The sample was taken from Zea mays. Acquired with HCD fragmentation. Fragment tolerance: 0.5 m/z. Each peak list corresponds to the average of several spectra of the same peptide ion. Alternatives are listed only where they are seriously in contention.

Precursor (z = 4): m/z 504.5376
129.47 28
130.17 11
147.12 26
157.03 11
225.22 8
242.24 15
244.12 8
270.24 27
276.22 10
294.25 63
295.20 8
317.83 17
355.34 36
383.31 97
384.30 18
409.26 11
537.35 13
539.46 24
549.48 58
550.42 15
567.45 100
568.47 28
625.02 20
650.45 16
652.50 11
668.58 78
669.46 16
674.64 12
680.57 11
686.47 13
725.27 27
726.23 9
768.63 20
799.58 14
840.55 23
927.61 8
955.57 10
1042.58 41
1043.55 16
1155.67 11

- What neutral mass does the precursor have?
  Subtract 1.00728 from the m/z and multiply the result by 4: 2014.121 Da.

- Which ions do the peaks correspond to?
  b5 or y9++ at 567.45 | b3 at 383.31 | y11++ at 668.58 | y2 at 294.25 | b5-H2O at 549.48 | a3 at 355.34 | y12++ at 725.27 | b2 at 270.24 | y1 at 147.12 | a5 at 539.46 | y13++ at 768.63 | y10++ or b11-H2O++ at 625.02 | y5 at 650.45 | a2 at 242.24 | y4 at 537.35 | b12-H2O++ at 674.64 | b6 at 680.57 | y1-NH3 at 130.17 | y3 at 409.26 | a6 at 652.50 | y2-H2O at 276.22

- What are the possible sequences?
  RILPSLSDDRLVIQDFK
Certainty: very strong

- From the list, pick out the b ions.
  b2, b3 and b6.